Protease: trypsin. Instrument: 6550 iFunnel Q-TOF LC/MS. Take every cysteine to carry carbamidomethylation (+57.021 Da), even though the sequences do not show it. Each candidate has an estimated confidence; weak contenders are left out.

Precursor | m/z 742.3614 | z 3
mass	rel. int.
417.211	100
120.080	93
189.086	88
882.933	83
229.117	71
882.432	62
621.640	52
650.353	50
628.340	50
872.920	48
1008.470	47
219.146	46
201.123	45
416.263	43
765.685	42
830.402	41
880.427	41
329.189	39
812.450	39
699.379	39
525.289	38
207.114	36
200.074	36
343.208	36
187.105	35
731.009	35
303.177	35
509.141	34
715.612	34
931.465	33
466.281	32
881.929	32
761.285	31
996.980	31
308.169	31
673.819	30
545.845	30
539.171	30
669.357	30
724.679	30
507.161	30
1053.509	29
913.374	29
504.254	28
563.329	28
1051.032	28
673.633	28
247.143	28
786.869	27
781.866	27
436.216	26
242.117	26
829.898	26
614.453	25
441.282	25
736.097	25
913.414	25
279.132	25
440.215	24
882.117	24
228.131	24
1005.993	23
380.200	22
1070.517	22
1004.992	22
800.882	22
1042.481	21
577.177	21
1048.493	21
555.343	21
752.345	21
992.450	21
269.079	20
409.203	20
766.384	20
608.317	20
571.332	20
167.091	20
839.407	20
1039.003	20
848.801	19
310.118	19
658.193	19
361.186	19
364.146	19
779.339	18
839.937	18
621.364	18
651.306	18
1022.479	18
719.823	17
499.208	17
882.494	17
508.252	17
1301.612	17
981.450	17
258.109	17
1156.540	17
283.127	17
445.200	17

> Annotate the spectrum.
120.08 = Imm-F; 189.09 = a2; 882.93 = y15++ M+2; 882.43 = y15++ M+1; 650.35 = y5; 872.92 = y15-H2O++; 1008.47 = y8; 416.26 = y3; 830.40 = y14-NH3++ M+1; 303.18 = y2; 931.47 = y16++; 881.93 = y15++; 308.17 = int(LGH); 673.82 = b12++; 1053.51 = b10-NH3; 563.33 = y4; 781.87 = y13++; 829.90 = y14-NH3++; 440.22 = y7++; 1070.52 = b10; 1004.99 = y17++; 1048.49 = y18++; 839.41 = b8-H2O; 361.19 = int(NVF); 364.15 = b3; 779.34 = b14-H2O++; 445.20 = b4-H2O

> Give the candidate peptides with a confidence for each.
ESFVSLGHNVFENDSFLQR 0.99

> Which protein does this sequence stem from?
UDP-glucuronosyltransferase 1A1 (UGT1A1, P22309), residues 90 to 108.

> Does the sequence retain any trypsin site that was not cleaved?
No missed sites.